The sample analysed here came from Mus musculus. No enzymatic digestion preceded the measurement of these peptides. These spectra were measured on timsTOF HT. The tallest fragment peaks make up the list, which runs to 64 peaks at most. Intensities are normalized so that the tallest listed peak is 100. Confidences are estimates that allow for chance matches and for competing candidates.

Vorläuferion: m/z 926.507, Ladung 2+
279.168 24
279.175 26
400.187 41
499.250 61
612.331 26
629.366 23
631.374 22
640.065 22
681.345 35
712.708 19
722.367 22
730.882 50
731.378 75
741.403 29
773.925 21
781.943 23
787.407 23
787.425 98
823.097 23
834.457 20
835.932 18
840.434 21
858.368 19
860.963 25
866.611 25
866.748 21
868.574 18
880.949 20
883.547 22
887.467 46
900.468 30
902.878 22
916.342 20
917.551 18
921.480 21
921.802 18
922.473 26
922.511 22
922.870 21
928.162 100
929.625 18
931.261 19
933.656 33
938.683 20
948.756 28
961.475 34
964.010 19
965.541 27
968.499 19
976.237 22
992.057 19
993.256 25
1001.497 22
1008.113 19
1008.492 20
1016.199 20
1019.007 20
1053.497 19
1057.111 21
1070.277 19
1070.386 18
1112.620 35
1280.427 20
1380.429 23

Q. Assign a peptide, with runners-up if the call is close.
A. DQVGVIQFGPYKQLFL (0.99)

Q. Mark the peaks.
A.
mz,ion
279.17,y2
400.19,b4
499.25,b5
612.33,b6
631.37,y5-NH3
722.37,b13-NH3²⁺
730.88,b13²⁺
731.38,b13²⁺ M+1
787.43,b14²⁺
860.96,b15²⁺
887.47,b8
965.54,y8
1112.62,y9

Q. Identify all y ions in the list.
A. y2, y8 and y9.

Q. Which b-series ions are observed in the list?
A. b4, b5, b6, b8, b13, b14 and b15.

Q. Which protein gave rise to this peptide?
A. Coatomer subunit alpha (Copa, Q8CIE6), residues 945 to 960.